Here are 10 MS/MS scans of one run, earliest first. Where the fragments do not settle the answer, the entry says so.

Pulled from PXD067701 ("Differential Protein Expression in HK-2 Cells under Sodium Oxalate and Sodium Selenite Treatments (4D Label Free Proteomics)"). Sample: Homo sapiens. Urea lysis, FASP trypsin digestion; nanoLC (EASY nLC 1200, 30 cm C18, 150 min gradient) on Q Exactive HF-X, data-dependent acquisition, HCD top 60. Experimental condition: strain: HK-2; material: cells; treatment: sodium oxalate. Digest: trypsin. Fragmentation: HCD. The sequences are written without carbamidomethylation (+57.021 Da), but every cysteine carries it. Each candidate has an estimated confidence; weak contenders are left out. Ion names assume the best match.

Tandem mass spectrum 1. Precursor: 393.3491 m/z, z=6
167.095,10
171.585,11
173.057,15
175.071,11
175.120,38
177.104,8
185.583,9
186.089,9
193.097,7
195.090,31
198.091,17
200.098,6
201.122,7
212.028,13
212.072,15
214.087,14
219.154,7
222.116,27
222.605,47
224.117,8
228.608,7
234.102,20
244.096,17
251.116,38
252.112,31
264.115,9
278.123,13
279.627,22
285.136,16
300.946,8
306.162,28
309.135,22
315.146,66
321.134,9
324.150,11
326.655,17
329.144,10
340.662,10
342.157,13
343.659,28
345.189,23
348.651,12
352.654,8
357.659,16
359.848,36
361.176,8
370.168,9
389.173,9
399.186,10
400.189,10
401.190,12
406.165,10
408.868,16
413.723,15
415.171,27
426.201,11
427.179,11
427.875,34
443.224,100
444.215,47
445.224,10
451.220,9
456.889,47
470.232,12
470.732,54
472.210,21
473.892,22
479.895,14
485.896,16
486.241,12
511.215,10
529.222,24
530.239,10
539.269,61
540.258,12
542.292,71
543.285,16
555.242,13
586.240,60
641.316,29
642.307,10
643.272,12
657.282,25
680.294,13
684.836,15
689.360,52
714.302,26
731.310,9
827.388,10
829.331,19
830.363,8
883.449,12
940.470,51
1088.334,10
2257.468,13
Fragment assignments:
mz,ion
175.120,y(1)
306.162,y(2)
443.224,y(3)
222.116,y(3)++
542.292,y(4)
689.360,y(5)
345.189,y(5)++
413.723,y(6)++
883.449,y(7)
940.470,y(8)
470.732,y(8)++
539.269,y(9)++
359.848,y(9)+++
408.868,y(10)+++
641.316,y(11)++
427.875,y(11)+++
684.836,y(12)++
456.889,y(12)+++
485.896,y(13)+++
252.112,b(3)
309.135,b(4)
529.222,b(6)
586.240,b(7)
657.282,b(8)
329.144,b(8)++
714.302,b(9)
357.659,b(9)++
829.331,b(10)
415.171,b(10)++
426.201,y(3)-NH3
234.102,b(3)-H2O
511.215,b(6)-H2O
348.651,b(9)-H2O++
406.165,b(10)-H2O++
224.117,a(3)
167.095,internal GH-CO
173.057,internal GD
186.089,internal GGA
195.090,internal GH
244.096,internal AGD
285.136,internal FH
342.157,internal GFH
389.173,internal HGGH
Leading candidate: GGHGYGGAGDASSGFHGGHFVHMR
Match probability: 99%
Explained intensity: 61%
From protein: Heterogeneous nuclear ribonucleoprotein H3 (HNRNPH3, P31942)
Position in protein: 177-200
Precursor neutral mass: 2354.051 Da
Cleavage: one end was not made by the enzyme

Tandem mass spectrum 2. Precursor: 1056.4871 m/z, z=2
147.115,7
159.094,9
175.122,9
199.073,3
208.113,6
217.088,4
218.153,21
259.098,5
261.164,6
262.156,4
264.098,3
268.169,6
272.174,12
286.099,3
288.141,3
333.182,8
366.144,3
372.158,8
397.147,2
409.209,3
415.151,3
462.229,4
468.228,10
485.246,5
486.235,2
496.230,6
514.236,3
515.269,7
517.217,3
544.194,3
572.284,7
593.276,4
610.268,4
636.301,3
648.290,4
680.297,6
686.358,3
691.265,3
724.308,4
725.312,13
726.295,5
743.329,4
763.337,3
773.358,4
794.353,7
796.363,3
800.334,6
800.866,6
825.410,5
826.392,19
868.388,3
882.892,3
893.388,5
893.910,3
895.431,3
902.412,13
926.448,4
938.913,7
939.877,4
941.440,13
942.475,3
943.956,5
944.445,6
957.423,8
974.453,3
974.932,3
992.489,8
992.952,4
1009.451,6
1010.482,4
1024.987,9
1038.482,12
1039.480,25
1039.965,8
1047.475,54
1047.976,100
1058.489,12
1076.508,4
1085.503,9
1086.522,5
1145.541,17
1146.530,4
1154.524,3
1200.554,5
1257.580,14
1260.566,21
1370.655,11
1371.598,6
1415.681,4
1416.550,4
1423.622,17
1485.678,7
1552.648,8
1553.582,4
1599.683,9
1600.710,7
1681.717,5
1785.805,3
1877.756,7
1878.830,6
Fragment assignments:
mz,ion
147.115,y(1)
218.153,y(2)
333.182,y(3)
462.229,y(4)
593.276,y(5)
680.297,y(6)
794.353,y(7)
957.423,y(8)
1085.503,y(9)
1200.554,y(10)
1370.655,y(12)
1485.678,y(13)
743.329,y(13)++
1599.683,y(14)
1785.805,y(15)
893.388,y(15)++
208.113,b(2)-H2O
496.230,b(4)-NH3
610.268,b(5)-NH3
724.308,b(6)-H2O
1009.451,b(9)-H2O
1877.756,b(16)-NH3
938.913,b(16)-H2O++
974.932,b(17)-NH3++
1047.475,parent-H2O++
1047.976,parent-NH3++
159.094,immonium W
Leading candidate: QPTWNDLGDKYNSMEDAK
Match probability: 90%
Explained intensity: 41%
From protein: Thioredoxin domain-containing protein 5 (TXNDC5, Q8NBS9)
Position in protein: 96-113
Precursor neutral mass: 2110.960 Da
Cleavage: one end was not made by the enzyme

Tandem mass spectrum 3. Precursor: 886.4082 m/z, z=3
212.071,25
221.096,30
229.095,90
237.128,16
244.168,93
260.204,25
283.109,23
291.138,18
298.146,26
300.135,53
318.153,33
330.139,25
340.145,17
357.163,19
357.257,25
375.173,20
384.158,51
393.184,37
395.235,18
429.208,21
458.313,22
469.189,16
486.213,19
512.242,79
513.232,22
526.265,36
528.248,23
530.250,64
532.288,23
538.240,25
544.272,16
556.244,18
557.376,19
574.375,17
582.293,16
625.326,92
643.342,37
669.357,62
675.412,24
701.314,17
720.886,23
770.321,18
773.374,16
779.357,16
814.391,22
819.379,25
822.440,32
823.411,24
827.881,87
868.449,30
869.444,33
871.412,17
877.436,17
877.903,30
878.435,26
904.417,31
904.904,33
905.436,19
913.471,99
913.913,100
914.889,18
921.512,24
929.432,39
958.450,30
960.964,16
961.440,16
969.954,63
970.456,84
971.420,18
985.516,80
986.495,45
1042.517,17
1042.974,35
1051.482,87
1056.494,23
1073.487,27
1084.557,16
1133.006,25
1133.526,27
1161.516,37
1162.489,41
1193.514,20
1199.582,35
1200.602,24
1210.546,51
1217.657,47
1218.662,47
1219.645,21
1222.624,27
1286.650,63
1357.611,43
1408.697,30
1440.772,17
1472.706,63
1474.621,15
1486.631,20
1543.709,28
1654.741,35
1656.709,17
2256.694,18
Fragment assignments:
mz,ion
395.235,y(3)
532.288,y(4)
669.357,y(5)
871.412,y(7)
958.450,y(8)
1073.487,y(9)
1210.546,y(10)
1357.611,y(11)
1486.631,y(12)
779.357,y(13)++
1654.741,y(14)
827.881,y(14)++
969.954,y(17)++
1051.482,y(18)++
1133.006,y(19)++
1161.516,y(20)++
393.184,b(4)
556.244,b(5)
1193.514,y(10)-NH3
770.321,y(13)-H2O++
904.417,y(16)-H2O++
904.904,y(16)-NH3++
960.964,y(17)-H2O++
961.440,y(17)-NH3++
1042.974,y(18)-NH3++
318.153,b(3)-H2O
375.173,b(4)-H2O
538.240,b(5)-H2O
701.314,b(6)-H2O
814.391,b(7)-H2O
528.248,a(5)
298.146,internal PAE
384.158,internal YGY
970.456,y(17)++ iso1
Leading candidate: ATYGYYLGNPAEFHDSSDHHTFK
Match probability: 99%
Explained intensity: 34%
From protein: Reticulocalbin-1 (RCN1, Q15293)
Position in protein: 143-165
Precursor neutral mass: 2656.203 Da
Cleavage: one end was not made by the enzyme

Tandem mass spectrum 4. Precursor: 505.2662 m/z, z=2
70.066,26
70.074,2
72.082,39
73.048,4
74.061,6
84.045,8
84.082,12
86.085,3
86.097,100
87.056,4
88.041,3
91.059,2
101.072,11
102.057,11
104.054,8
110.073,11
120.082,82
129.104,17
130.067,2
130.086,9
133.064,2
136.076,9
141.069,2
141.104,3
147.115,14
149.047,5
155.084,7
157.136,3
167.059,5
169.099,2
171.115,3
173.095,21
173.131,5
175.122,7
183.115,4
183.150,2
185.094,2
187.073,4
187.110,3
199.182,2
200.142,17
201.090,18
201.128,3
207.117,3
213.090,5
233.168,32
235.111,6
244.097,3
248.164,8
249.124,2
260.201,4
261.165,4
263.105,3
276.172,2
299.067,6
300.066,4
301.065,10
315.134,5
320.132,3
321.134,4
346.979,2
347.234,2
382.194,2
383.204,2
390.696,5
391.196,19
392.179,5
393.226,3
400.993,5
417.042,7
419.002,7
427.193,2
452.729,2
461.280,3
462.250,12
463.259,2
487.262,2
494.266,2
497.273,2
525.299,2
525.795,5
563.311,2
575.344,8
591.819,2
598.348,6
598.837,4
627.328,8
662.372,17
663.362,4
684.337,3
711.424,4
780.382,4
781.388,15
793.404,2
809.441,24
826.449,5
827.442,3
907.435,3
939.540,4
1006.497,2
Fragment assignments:
mz,ion
175.122,y(1)
276.172,y(2)
462.250,y(3)
575.344,y(4)
662.372,y(5)
809.441,y(6)
201.090,b(2)
173.095,a(2)
74.061,immonium T
84.045,immonium E-H2O
86.097,immonium L/I
102.057,immonium E
120.082,immonium F
Leading candidate: AEFSIWTR
Match probability: 55%
Precursor neutral mass: 1008.518 Da

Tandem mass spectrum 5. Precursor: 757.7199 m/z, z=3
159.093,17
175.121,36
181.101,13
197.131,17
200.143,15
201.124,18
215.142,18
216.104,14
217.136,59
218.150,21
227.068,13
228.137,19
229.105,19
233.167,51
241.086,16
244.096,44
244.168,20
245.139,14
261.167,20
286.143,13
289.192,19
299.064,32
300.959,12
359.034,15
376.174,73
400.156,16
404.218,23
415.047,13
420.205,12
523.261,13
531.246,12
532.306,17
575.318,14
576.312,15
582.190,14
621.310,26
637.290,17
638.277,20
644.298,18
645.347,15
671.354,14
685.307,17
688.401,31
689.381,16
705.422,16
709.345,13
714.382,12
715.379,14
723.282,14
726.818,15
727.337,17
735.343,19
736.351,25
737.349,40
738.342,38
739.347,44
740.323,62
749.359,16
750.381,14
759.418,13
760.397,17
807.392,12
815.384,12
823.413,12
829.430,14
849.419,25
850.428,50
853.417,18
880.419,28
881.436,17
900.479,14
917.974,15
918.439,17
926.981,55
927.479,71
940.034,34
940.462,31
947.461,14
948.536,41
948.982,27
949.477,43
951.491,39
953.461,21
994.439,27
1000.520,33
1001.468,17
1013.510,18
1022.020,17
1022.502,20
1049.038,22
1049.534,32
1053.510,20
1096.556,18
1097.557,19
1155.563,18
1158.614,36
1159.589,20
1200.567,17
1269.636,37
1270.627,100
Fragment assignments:
mz,ion
218.150,y(2)
289.192,y(3)
404.218,y(4)
575.318,y(5)
688.401,y(6)
850.428,y(16)++
1022.020,y(19)++
229.105,b(2)
376.174,b(3)
823.413,b(7)
880.419,b(8)
685.307,b(13)++
200.143,y(2)-H2O
201.124,y(2)-NH3
1000.520,y(9)-NH3
1013.510,y(19)-NH3++
726.818,b(14)-H2O++
Leading candidate: MPFPVNHGASSEDTLLK(+43.01)DAAK
Match probability: 85%
Explained intensity: 18%
From protein: Ubiquitin carboxyl-terminal hydrolase isozyme L1 (UCHL1, P09936)
Position in protein: 179-199
Precursor neutral mass: 2270.138 Da

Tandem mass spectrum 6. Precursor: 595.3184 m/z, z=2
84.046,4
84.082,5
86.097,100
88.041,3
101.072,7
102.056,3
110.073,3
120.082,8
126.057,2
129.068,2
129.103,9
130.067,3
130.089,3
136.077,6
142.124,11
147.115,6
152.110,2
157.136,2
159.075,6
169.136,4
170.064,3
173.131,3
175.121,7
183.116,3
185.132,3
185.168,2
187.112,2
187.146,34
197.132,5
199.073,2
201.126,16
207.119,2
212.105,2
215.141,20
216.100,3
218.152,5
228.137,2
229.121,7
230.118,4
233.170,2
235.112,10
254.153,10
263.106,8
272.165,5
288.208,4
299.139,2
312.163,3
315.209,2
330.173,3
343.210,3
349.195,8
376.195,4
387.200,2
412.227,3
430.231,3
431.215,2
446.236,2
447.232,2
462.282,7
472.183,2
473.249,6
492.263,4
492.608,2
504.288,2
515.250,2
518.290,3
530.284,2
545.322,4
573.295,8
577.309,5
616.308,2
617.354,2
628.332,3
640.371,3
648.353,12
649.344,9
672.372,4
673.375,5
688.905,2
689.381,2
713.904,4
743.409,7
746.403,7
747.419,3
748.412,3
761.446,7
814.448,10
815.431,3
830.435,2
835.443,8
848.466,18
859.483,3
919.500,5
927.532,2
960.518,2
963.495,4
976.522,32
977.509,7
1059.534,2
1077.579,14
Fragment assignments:
mz,ion
175.121,y(1)
573.295,y(5)
672.372,y(6)
743.409,y(7)
814.448,y(8)
927.532,y(9)
263.106,b(2)
376.195,b(3)
447.232,b(4)
88.041,a(1)
235.112,a(2)
228.137,internal AVG
86.097,immonium L/I
110.073,immonium H
120.082,immonium F
Leading candidate: DFLAAVGGHFR
Match probability: 70%
Precursor neutral mass: 1188.622 Da

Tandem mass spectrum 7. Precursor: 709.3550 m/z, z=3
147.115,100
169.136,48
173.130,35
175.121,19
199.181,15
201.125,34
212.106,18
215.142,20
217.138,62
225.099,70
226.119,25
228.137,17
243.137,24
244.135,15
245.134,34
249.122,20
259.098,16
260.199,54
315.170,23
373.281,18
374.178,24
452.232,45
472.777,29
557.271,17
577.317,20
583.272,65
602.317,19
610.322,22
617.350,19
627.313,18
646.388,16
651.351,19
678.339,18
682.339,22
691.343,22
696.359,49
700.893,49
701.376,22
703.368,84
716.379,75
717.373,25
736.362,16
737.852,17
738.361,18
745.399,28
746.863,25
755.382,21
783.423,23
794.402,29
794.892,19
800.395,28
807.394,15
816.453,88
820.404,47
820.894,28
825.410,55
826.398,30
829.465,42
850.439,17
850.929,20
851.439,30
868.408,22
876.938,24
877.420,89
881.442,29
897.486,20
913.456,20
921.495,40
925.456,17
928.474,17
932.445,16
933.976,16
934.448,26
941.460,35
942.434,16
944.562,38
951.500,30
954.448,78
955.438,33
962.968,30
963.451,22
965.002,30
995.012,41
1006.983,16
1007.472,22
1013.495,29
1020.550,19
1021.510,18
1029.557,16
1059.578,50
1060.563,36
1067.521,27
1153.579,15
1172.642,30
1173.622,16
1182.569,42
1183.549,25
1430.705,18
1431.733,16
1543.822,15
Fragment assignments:
mz,ion
175.121,y(1)
736.362,y(6)
921.495,y(8)
1020.550,y(9)
746.863,y(13)++
820.404,y(14)++
876.938,y(15)++
941.460,y(16)++
1006.983,y(17)++
245.134,b(2)
374.178,b(3)
737.852,y(13)-H2O++
932.445,y(16)-H2O++
217.138,a(2)
Leading candidate: IMELFDNDQVGKDEFLGR
Match probability: 95%
Explained intensity: 13%
From protein: Myoferlin (MYOF, Q9NZM1)
Position in protein: 1212-1229
Precursor neutral mass: 2125.043 Da
Cleavage: one end was not made by the enzyme

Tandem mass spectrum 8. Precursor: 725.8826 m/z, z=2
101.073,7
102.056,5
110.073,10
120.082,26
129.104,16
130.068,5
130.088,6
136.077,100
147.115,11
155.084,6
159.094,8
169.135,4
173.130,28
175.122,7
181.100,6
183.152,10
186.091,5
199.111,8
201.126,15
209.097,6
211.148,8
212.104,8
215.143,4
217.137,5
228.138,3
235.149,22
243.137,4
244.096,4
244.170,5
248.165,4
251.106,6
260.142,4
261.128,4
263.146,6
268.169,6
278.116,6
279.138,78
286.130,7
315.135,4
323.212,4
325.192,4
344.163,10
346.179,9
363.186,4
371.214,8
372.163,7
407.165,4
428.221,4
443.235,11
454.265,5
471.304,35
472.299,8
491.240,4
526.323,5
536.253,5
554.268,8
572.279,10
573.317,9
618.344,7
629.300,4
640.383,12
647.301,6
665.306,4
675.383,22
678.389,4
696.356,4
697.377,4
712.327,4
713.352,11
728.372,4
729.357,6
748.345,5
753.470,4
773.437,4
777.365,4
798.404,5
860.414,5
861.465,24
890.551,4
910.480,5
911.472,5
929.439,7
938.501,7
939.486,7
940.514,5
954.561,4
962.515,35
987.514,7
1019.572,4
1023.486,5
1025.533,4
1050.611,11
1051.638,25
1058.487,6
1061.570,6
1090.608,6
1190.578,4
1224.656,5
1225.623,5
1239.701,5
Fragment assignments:
mz,ion
147.115,y(1)
675.383,y(6)
861.465,y(7)
962.515,y(8)
1061.570,y(9)
1224.656,y(10)
129.104,y(1)-H2O
130.088,y(1)-NH3
454.265,y(4)-NH3
372.163,b(3)-H2O
572.279,b(5)-H2O
102.056,a(1)
199.111,a(2)
120.082,immonium F
136.077,immonium Y
159.094,immonium W
Leading candidate: EPYVTWGFPNLK
Match probability: 99%
Explained intensity: 31%
From protein: Ribosomal protein uL30-like (RPL7L1, Q6DKI1)
Position in protein: 144-155
Precursor neutral mass: 1449.751 Da
Cleavage: one end was not made by the enzyme

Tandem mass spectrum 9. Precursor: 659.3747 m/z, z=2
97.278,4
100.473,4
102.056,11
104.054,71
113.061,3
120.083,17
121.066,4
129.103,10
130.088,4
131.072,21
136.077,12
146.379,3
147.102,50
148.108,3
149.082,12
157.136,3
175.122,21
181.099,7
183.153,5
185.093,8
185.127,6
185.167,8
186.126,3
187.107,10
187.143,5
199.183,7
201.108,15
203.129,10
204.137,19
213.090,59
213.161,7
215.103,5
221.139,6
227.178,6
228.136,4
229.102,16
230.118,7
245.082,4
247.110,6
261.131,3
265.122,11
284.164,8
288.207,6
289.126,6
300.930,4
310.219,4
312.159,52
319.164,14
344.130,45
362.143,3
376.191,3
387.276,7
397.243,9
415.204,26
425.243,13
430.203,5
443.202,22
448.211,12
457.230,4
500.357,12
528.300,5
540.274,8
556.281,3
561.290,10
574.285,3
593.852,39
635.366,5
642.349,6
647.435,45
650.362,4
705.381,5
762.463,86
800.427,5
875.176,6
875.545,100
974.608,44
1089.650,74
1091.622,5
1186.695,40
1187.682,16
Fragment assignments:
mz,ion
175.122,y(1)
288.207,y(2)
387.276,y(3)
500.357,y(4)
647.435,y(5)
762.463,y(6)
875.545,y(7)
974.608,y(8)
1089.650,y(9)
1186.695,y(10)
593.852,y(10)++
229.102,b(2)
344.130,b(3)
443.202,b(4)
556.281,b(5)
201.108,a(2)
415.204,a(4)
650.362,parent-H2O++
185.093,internal PD-CO
185.167,internal VI-CO
213.090,internal PD
213.161,internal VI
312.159,internal PDV
376.191,internal IDF
425.243,internal PDVI
540.274,internal PDVID
104.054,immonium M
120.083,immonium F
Leading candidate: MPDVIDFLVLR
Match probability: 99%
Explained intensity: 68%
Precursor neutral mass: 1316.735 Da
Cleavage: one end was not made by the enzyme

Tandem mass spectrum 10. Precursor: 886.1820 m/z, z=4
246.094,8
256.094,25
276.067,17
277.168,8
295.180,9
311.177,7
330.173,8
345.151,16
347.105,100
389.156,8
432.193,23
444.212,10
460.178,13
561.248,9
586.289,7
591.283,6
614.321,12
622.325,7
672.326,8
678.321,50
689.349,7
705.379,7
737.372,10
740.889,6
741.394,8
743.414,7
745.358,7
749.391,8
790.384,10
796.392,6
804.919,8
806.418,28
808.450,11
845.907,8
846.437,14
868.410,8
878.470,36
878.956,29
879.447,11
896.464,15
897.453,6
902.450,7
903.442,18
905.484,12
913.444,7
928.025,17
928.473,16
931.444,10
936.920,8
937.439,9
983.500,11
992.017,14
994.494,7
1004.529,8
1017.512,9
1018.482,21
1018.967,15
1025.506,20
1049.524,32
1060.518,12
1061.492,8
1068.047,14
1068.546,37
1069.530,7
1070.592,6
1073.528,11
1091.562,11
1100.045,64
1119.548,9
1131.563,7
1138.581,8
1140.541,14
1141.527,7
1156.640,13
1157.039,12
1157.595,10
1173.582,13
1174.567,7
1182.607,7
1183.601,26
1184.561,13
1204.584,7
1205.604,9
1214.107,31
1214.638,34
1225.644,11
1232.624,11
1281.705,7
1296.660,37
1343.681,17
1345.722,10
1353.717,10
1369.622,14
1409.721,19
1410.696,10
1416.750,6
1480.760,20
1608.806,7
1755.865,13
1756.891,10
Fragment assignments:
mz,ion
622.325,y(6)
737.372,y(7)
868.410,y(8)
1369.622,y(13)
936.920,y(18)++
246.094,b(2)
745.358,b(7)
931.444,b(9)
913.444,b(9)-H2O
1060.518,b(10)-H2O
1061.492,b(10)-NH3
1173.582,b(11)-H2O
1174.567,b(11)-NH3
Leading candidate: NMVAELSSVFLDSLYSTDTVTQGSQMN(+0.98)GSPKPH
Match probability: 70%
Precursor neutral mass: 3540.699 Da